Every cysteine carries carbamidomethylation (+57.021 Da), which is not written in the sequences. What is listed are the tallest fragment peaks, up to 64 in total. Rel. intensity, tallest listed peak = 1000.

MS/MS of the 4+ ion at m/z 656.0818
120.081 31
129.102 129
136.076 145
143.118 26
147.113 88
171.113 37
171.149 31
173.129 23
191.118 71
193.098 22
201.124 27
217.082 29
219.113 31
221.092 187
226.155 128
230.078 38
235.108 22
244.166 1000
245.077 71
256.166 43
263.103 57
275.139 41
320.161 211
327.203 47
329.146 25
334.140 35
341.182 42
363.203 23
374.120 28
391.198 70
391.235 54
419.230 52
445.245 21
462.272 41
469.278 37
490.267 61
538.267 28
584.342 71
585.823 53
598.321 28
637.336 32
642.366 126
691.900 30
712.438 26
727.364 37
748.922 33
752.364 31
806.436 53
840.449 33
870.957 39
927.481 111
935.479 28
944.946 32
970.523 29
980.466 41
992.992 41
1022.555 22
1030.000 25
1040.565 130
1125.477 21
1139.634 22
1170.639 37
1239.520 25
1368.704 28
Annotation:
y(1) +K 147.113
y(2) +P 244.166
y(5) +PKD 584.342
y(6) +K 712.438
y(8) +EE 970.523
y(10) +SL 1170.639
y(10)^2 585.823
y(11)^2 +L 642.366
y(12)^2 +V 691.900
y(13)^2 +N 748.922
y(14)^2 +D 806.436
y(15)^2 +E 870.957
y(16)^2 +E 935.479
y(17)^2 +D 992.992
b(2) +YG 221.092
b(3) +V 320.161
b(4) +V 419.230
b(5) +A 490.267
b(6) +F 637.336
b(7) +D 752.364
b(10) +EED 1125.477
b(11) +N 1239.520
y(1)-H2O 129.102
y(2)-H2O 226.155
y(3)-H2O 341.182
y(4)-H2O 469.278
a(2) 193.098
a(4) 391.235
a(5) 462.272
int VA-CO 143.118
int VA 171.113
int LS-CO 173.129
int AF-CO 191.118
int LS 201.124
int DE-CO 217.082
int AF 219.113
int DN 230.078
int FD-CO 235.108
int DE 245.077
int GVV 256.166
int FD 263.103
int NVL 327.203
int DNV 329.146
int AFD 334.140
int DEE 374.120
immonium F 120.081
immonium Y 136.076
Possible sequences:
1) YGVVAFDEEDNVLSLEEKPKDPK, 0.99
Modified residues: none; Elemental formula: C117H181N27O41; Bond coverage: 17 of 22; Protein match: Glucose-1-phosphate thymidylyltransferase (rfbA2, A0AA86AQ93); Protein positions: 146-168; Species: Sulfurospirillum multivorans; Order taken from the database: Y1-G2, S14-L15, P19-D21

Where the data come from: The study covers Sulfurospirillum multivorans and Sulfurospirillum cavolei NBRC 109482. Conditions of this sample: material: cells; extract: crude extract, short SDS gel cleanup. Digestion of the proteins employed trypsin. Data were collected with HCD fragmentation on Orbitrap Fusion.